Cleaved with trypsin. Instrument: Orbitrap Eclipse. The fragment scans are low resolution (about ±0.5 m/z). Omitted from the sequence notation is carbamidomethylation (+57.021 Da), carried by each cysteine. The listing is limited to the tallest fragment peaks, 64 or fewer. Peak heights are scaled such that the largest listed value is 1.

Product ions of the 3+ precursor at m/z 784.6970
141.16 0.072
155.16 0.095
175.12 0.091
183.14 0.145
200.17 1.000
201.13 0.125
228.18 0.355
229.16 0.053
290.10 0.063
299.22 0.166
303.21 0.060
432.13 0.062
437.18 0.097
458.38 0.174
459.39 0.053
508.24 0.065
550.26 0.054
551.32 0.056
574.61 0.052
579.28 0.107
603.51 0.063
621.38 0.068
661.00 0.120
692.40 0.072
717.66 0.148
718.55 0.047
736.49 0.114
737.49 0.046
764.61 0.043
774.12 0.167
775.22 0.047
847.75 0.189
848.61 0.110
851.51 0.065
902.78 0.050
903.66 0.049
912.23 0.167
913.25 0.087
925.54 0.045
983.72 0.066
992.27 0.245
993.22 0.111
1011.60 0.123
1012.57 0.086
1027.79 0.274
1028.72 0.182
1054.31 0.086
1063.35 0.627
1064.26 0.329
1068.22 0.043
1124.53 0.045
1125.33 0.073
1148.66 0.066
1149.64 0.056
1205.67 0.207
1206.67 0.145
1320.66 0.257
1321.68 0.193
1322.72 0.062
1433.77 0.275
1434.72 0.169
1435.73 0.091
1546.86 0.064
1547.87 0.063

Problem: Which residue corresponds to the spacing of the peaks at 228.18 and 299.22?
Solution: With a residue mass of 71.04, alanine (A) matches the gap of 71.04.

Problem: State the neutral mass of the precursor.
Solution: From (m/z − 1.00728) × 3 we get 2351.069 Da.

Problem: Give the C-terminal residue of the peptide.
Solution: That is arginine (R).

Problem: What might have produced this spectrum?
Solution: NIAACEFIIDGHCDYDALVR
Confidence: 0.99

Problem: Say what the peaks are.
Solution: 200.17 is a(2), 1063.35 is y(18)^2, 228.18 is b(2), 1433.77 is y(12), 1027.79 is y(17)^2, 1320.66 is y(11), 992.27 is y(16)^2, 1205.67 is y(10), 1321.68 is y(11) iso1, 847.75 is y(14)^2, 458.38 is y(4), 1434.72 is y(12) iso1, 774.12 is y(13)^2, 912.23 is y(15)^2, 299.22 is b(3), 717.66 is y(12)^2, 1206.67 is y(10) iso1, 1011.60 is y(8), 661.00 is y(11)^2, 736.49 is y(6), 175.12 is y(1), 1012.57 is y(8) iso1, 1148.66 is y(9), 851.51 is y(7), 1546.86 is y(13), 603.51 is y(10)^2, 1547.87 is y(13) iso1, 1149.64 is y(9) iso1, 459.39 is y(4) iso1, 737.49 is y(6) iso1

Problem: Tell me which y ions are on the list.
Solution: y1, y4, y6, y7, y8, y9, y10, y11, y12, y13, y14, y15, y16, y17 and y18.

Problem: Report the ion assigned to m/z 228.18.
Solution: The ion at m/z 228.18 is b(2), corresponding to the first 2 residues (NI), charge 1+.

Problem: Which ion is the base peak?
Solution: The ion observed at m/z 200.17 is a(2). It represents the first 2 residues (NI), charge 1+, minus CO.

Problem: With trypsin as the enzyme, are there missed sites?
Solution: Zero.